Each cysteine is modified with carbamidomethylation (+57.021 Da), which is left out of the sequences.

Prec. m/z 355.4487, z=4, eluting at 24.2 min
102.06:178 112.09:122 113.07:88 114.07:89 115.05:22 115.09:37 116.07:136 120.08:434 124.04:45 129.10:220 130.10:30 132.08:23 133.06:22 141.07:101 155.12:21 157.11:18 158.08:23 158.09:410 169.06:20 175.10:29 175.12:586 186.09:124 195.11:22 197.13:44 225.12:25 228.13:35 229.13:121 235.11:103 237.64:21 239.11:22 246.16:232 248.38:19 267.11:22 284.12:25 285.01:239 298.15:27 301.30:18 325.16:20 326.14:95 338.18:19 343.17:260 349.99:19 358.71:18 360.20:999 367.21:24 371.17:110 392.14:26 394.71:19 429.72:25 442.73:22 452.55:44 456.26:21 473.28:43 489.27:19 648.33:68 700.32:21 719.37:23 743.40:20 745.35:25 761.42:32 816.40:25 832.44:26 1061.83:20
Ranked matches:
* KKDFELNALNAR | 0.99
Mods: none; Formula: C62H103N19O19; Calculated monoisotopic mass: 1417.7678 Da; Precursor mass error: -1.5 ppm; Share of listed intensity explained: 68%; Bond coverage: 7 of 11; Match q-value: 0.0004; Organism: Homo sapiens
Peak labels:
- y1, 175.12
- y2, 246.16
- y3, 360.20
- y4, 473.28
- b2++, 129.10
- b5, 648.33
- b6, 761.42
- y1-H2O, 157.11
- y1-NH3, 158.09
- y2-NH3, 229.13
- y3-NH3, 343.17
- b6-H2O, 743.40
- b7-NH3++, 429.72
- internal-NA, 186.09
- internal-LN, 228.13
- internal-DFE, 392.14
- imm E, 102.06
- imm R-NH3, 112.09
- imm F, 120.08

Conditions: The sample was obtained from Homo sapiens. Recorded for this sample: material: normal palmar fascia explant tissue; clinical group: normal (carpal tunnel surgery control). Proteins were cut into peptides with trypsin. Acquired on Q Exactive.